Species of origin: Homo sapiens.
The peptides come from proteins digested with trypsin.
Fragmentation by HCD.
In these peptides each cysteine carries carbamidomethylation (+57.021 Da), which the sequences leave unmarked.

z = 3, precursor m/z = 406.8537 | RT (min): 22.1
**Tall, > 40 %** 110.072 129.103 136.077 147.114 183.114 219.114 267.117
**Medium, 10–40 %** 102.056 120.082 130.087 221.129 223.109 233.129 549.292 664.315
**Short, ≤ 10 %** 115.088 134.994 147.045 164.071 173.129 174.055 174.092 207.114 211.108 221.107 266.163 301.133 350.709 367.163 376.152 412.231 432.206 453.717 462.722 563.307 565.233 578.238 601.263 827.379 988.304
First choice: YMPYN(+0.98)HQHK
Probability correct: 99%
Mods: deamidation on N5
Theoretical neutral mass: 1217.5288 Da
Ion assignments:
| m/z | ion |
|---|---|
| 110.072 | immonium H |
| 129.103 | y(1)-18 |
| 130.087 | y(1)-17 |
| 136.077 | immonium Y |
| 147.114 | y(1) |
| 266.163 | y(2)-18 |
| 267.117 | a(2) |
| 376.152 | int PYN(+0.98) |
| 412.231 | y(3) |
| 462.722 | y(7)^2 |
| 549.292 | y(4) |
| 664.315 | y(5) |
| 827.379 | y(6) |